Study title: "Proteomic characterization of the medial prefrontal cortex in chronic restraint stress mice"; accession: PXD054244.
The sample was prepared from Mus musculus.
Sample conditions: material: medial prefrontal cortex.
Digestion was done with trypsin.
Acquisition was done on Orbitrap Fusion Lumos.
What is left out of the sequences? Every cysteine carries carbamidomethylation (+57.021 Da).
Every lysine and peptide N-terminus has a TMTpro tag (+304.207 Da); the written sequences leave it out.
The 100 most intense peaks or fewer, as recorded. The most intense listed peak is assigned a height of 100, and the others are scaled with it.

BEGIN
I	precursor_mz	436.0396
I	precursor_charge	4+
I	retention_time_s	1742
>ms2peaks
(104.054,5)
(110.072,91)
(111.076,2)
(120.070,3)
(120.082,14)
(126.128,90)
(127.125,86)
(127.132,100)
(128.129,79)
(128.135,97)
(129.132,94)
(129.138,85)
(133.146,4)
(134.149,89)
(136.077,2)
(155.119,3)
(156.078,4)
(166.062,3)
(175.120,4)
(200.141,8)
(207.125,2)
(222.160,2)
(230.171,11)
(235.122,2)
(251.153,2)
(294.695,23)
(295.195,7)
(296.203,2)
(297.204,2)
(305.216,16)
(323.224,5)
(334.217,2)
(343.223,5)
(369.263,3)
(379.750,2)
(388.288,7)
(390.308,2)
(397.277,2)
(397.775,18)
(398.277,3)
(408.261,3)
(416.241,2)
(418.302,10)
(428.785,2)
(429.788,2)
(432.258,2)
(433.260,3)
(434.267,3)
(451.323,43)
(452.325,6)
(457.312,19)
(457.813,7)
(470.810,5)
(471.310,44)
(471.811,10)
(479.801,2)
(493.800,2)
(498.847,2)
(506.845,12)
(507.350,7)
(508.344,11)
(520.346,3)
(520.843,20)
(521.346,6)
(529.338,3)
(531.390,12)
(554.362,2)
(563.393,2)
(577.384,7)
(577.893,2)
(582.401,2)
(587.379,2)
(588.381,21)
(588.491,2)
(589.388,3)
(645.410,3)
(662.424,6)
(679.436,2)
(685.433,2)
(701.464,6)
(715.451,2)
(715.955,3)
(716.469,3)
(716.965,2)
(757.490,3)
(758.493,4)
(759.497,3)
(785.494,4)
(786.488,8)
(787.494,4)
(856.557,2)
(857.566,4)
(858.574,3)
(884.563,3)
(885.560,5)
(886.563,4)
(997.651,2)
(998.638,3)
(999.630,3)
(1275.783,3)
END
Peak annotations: 110.072 immonium H | 111.076 immonium H 13C | 120.082 immonium F | 126.128 reporter | 127.125 reporter | 127.132 reporter | 128.129 reporter | 128.135 reporter | 129.132 reporter | 129.138 reporter | 133.146 reporter | 134.149 reporter | 251.153 int(LH) | 294.695 y2²⁺ | 295.195 y2²⁺ 13C | 305.216 whole tag | 369.263 b1²⁺ | 397.775 b2²⁺ | 398.277 b2²⁺ 13C | 451.323 y1 | 452.325 y1 13C | 471.310 b3²⁺ | 471.811 b3²⁺ 13C | 520.843 b4²⁺ | 521.346 b4²⁺ 13C | 577.384 b5²⁺ | 588.381 y2 | 589.388 y2 13C | 701.464 y3
Best match: KGFVLHK (0.99)
Modifications: only the fixed ones
Elemental formula: C64[13C]21H140N14[15N]6O17
Calculated monoisotopic mass: 1740.1232 Da
Mass error: +3.5 ppm
Intensity explained: 79%
Protein's organism: Mus musculus
Stretches of unproven order: none